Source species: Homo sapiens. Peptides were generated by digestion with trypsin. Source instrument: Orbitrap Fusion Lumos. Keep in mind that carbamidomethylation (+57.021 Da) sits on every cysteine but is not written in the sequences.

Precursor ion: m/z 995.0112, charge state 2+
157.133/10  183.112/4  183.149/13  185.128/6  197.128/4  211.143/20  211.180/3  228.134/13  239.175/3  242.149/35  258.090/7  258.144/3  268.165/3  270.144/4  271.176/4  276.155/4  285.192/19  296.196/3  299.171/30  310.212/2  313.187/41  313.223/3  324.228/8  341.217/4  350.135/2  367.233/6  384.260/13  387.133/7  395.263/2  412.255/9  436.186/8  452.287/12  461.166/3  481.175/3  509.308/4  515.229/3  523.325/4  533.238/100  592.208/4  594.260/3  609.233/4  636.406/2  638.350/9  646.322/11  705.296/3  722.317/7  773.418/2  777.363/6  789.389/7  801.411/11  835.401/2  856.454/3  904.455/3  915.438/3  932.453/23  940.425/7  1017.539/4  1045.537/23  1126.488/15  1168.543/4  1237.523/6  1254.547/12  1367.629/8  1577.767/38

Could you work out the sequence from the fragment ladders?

Charge 2+ and m/z 995.0112 put the neutral mass of the precursor at 1988.008 Da.

y series, read from the C-terminus, beginning at water plus a proton (19.018):
y2 276.155: +257.137 = possibly E + K, or R + T (order not shown)
y3 436.186: +160.031 = C(+57.02)
y4 533.238: +97.052 = P
y5 646.322: +113.084 = L/I
y6 777.363: +131.041 = M
y7 940.425: +163.062 = Y
y? 1126.488: +186.063 = possibly W, or A + D, or E + G (order not shown)
y? 1254.547: +128.059 = Q
y? 1367.629: +113.082 = L/I
y? 1577.767: +210.138 = possibly L/I + P (order not shown)
Last y ion to MH+: 411.25 = a gap, not read here

b series (read from the N-terminus; start 1.007, a proton):
b2 185.128: +184.121 = possibly A + L/I (order not shown)
b3 242.149: +57.021 = G
b4 313.187: +71.038 = A
b5 412.255: +99.068 = V
b6 509.308: +97.053 = P

Across the two ladders, b 509.308 to the complement of y 1367.629: 113.09 = L/I

Together the steps give [184.121 Da]GAVPLLQ[186.063 Da]YMLPC[257.137 Da], with each open stretch written as its mass. Read L as L or I.

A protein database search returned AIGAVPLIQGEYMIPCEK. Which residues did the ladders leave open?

184.121: AI, 184.121 by calculation
186.063: GE, 186.064 by calculation
257.137: EK, 257.138 by calculation
Peptide mass: 1988.011 Da (calculated).

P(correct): 0.99
Marked peaks:
m/z 276.16: y2
m/z 436.19: y3
m/z 533.24: y4
m/z 646.32: y5
m/z 777.36: y6
m/z 940.43: y7
m/z 1126.49: y9
m/z 1254.55: y10
m/z 1367.63: y11
m/z 1577.77: y13
m/z 789.39: y13(2+)
m/z 185.13: b2
m/z 242.15: b3
m/z 313.19: b4
m/z 412.26: b5
m/z 509.31: b6
m/z 258.14: y2-H2O
m/z 515.23: y4-H2O
m/z 1237.52: y10-NH3
m/z 157.13: a2
m/z 285.19: a4
m/z 384.26: a5
m/z 183.15: int PL-CO
m/z 197.13: int VP
m/z 211.14: int PL
m/z 228.13: int GAV
m/z 258.09: int PC
m/z 268.17: int AVP
m/z 299.17: int IQG
m/z 310.21: int VPL
m/z 324.23: int PLI
m/z 341.22: int IGAV
m/z 350.14: int GEY
m/z 387.13: int PCE
m/z 452.29: int PLIQ
m/z 481.18: int GEYM
m/z 638.35: int PLIQGE